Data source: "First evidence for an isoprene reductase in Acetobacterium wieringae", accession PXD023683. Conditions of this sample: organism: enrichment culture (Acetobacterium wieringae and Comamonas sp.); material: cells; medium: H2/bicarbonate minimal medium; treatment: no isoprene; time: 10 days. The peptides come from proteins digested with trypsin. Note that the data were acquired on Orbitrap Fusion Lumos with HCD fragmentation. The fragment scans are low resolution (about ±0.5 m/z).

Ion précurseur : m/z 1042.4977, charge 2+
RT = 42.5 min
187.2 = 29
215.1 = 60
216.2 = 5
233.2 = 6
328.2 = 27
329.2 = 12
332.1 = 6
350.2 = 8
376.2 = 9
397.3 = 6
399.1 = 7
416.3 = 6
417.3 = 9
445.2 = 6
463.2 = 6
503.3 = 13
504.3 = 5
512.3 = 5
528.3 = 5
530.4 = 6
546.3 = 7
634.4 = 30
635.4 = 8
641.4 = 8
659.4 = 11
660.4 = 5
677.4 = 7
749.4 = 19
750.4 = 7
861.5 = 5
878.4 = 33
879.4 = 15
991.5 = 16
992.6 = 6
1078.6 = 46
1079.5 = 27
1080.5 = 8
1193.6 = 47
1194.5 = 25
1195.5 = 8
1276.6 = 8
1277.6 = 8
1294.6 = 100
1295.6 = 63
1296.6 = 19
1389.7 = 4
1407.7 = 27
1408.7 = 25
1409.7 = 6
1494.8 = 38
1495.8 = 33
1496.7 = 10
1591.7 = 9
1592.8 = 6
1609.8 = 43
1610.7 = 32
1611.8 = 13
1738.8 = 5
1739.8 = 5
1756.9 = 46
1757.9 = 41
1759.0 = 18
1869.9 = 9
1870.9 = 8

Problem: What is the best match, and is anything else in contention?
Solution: TLIFDSLTDSLEDMSSGPR
Reliability: 99%
Could also be: n/a

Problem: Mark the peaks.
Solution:
187.2 → a2
215.1 → b2
328.2 → b3
329.2 → y3
399.1 → y4-NH3
416.3 → y4
503.3 → y5
504.3 → y5 isotope
634.4 → y6
635.4 → y6 isotope
659.4 → b6-H2O
677.4 → b6
749.4 → y7
750.4 → y7 isotope
861.5 → y8-NH3
878.4 → y8
879.4 → y8 isotope
991.5 → y9
992.6 → y9 isotope
1078.6 → y10
1079.5 → y10 isotope
1193.6 → y11
1194.5 → y11 isotope
1276.6 → y12-H2O
1294.6 → y12
1295.6 → y12 isotope
1389.7 → y13-H2O
1407.7 → y13
1408.7 → y13 isotope
1494.8 → y14
1495.8 → y14 isotope
1591.7 → y15-H2O
1609.8 → y15
1610.7 → y15 isotope
1738.8 → y16-H2O
1756.9 → y16
1757.9 → y16 isotope
1869.9 → y17
1870.9 → y17 isotope

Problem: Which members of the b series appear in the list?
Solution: b2, b3 and b6.

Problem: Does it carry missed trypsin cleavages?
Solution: Missed cleavages: none.